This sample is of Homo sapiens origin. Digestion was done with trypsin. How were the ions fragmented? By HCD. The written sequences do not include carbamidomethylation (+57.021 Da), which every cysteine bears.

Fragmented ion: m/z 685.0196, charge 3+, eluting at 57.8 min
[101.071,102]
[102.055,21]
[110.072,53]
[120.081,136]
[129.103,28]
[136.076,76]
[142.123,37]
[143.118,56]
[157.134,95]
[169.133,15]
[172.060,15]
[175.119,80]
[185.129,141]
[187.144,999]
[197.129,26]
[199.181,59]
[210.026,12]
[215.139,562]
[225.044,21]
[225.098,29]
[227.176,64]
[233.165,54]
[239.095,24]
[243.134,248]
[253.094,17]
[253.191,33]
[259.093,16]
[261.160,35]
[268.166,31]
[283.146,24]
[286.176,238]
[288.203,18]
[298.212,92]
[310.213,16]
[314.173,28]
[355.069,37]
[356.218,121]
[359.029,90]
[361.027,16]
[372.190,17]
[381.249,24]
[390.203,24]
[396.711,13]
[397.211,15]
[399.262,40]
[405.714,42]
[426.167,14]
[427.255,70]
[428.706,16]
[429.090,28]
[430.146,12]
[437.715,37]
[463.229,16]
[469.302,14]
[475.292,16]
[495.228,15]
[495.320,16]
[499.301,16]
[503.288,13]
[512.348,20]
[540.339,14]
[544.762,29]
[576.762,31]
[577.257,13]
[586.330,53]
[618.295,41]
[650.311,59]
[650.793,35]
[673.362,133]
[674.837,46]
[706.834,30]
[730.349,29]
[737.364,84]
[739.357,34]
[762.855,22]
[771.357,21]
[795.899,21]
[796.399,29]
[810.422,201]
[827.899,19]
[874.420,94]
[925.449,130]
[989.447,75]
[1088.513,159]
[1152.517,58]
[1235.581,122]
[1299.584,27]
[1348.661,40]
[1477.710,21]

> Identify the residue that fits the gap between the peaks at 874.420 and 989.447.
Taking the difference yields 115.027, in agreement with aspartate (D), residue mass 115.027.

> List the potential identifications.
TLALLELFYDHSSQM(ox)LR
Estimated confidence: very high, 99%

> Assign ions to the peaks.
175.119 (y1 +R) | 288.203 (y2 +L) | 737.364 (y6) | 874.420 (y7 +H) | 437.715 (y7 2+) | 989.447 (y8 +D) | 495.228 (y8 2+) | 1152.517 (y9 +Y) | 576.762 (y9 2+) | 1299.584 (y10 +F) | 706.834 (y11 2+ +L) | 771.357 (y12 2+ +E) | 827.899 (y13 2+ +L) | 215.139 (b2 +TL) | 286.176 (b3 +A) | 399.262 (b4 +L) | 512.348 (b5 +L) | 499.301 (y4-CH4SO) | 586.330 (y5-CH4SO) | 673.362 (y6-CH4SO) | 810.422 (y7-CH4SO) | 405.714 (y7-CH4SO 2+) | 428.706 (y7-H2O 2+) | 925.449 (y8-CH4SO) | 463.229 (y8-CH4SO 2+) | 1088.513 (y9-CH4SO) | 544.762 (y9-CH4SO 2+) | 1235.581 (y10-CH4SO) | 1348.661 (y11-CH4SO) | 674.837 (y11-CH4SO 2+) | 1477.710 (y12-CH4SO) | 739.357 (y12-CH4SO 2+) | 795.899 (y13-CH4SO 2+) | 197.129 (b2-H2O) | 268.166 (b3-H2O) | 381.249 (b4-H2O) | 187.144 (a2) | 157.134 (internal-LA-CO) | 185.129 (internal-LA) | 199.181 (internal-LL-CO) | 225.098 (internal-HS) | 227.176 (internal-LL) | 233.165 (internal-LF-CO) | 243.134 (internal-LE) | 253.094 (internal-DH) | 261.160 (internal-LF) | 298.212 (internal-LAL) | 356.218 (internal-LLE) | 372.190 (internal-ELF-H2O) | 390.203 (internal-ELF) | 426.167 (internal-FYD) | 427.255 (internal-ALLE) | 469.302 (internal-LLEL) | 503.288 (internal-LELF) | 101.071 (immonium Q) | 102.055 (immonium E) | 110.072 (immonium H) | 120.081 (immonium F) | 136.076 (immonium Y) | 796.399 (y13-CH4SO 2+ isotope)

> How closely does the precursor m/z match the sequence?
The deviation from the calculated m/z of 685.0189 is +1.0 ppm.

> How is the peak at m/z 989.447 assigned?
The identity of the m/z 989.447 peak is y8: the last 8 residues (DHSSQMLR), charge 1+.

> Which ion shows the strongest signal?
m/z 187.144 is assigned as a2, that is, the first 2 residues (TL), charge 1+, minus CO.